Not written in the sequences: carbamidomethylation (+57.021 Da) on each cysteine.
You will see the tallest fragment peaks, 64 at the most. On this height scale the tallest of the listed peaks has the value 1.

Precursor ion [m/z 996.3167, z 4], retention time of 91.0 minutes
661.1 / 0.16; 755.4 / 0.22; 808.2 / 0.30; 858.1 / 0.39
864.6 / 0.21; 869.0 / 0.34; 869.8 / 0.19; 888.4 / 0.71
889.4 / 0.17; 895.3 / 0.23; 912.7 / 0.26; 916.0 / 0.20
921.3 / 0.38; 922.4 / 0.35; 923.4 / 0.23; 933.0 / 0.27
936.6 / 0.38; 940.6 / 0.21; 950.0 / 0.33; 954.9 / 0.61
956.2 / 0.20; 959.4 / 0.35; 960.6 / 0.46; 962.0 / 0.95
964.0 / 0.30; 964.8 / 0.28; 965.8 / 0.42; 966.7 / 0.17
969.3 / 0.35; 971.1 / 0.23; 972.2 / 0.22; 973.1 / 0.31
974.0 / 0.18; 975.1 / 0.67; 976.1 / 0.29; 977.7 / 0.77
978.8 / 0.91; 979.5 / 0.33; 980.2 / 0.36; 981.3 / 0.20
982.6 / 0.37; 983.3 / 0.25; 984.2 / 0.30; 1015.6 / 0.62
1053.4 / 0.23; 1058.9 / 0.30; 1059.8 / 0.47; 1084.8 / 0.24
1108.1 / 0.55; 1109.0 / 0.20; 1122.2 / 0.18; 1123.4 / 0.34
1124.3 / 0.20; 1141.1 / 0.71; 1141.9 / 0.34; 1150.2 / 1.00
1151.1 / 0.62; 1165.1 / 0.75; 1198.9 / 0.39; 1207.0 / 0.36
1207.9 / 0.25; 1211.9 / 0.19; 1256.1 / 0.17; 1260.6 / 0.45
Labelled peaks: nothing assigned
Peptide call: unknown
Precursor neutral mass: 3981.238 Da

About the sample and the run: The proteins had been digested by trypsin. Ion dissociation was performed by CID. Fragment m/z values are accurate only to about 0.5.